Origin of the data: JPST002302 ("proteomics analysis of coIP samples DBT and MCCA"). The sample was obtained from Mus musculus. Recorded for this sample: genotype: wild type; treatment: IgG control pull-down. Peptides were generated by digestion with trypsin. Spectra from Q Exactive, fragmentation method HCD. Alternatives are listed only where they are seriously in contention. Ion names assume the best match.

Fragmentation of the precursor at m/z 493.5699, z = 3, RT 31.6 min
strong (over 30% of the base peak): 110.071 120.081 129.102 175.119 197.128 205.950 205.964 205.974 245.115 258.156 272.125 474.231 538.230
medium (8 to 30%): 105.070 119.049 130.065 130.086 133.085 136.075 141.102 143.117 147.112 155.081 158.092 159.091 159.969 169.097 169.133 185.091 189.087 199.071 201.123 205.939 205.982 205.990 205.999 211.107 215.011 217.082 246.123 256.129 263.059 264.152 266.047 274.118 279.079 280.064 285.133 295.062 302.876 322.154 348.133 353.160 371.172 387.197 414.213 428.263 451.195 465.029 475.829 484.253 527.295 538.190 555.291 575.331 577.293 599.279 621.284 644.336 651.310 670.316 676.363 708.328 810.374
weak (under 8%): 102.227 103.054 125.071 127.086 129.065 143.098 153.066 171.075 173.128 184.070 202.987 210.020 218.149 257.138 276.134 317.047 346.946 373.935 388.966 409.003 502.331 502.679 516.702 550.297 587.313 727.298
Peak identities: 474.231 y(4)-CH4SO+; 538.230 y(4)+; 258.156 y(2)-CH4SO+; 175.119 y(1)+; 159.091 imm. W; 322.154 y(2)+; 644.336 y(6)-CH4SO+; 169.097 b(2)+; 451.195 y(3)+; 387.197 y(3)-CH4SO+; 651.310 y(5)+; 555.291 b(5)+; 141.102 a(2)+; 670.316 b(6)+; 256.129 b(3)+; 158.092 y(1)-NH3+; 708.328 y(6)+; 810.374 b(8)-H2O+; 527.295 a(5)+; 153.066 y(2)-NH3++; 587.313 y(5)-CH4SO+
Possible peptides:
1. APSWIDTGLSEM(ox)R - very high, 99%
Modifications: oxidation on M12 | Elemental formula: C63H99N17O22S | Precursor error: +0.5 ppm | Bond coverage: 10 of 12 | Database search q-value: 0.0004 | Protein: Alpha-crystallin B chain (Cryab, P23927) | Organism: Mus musculus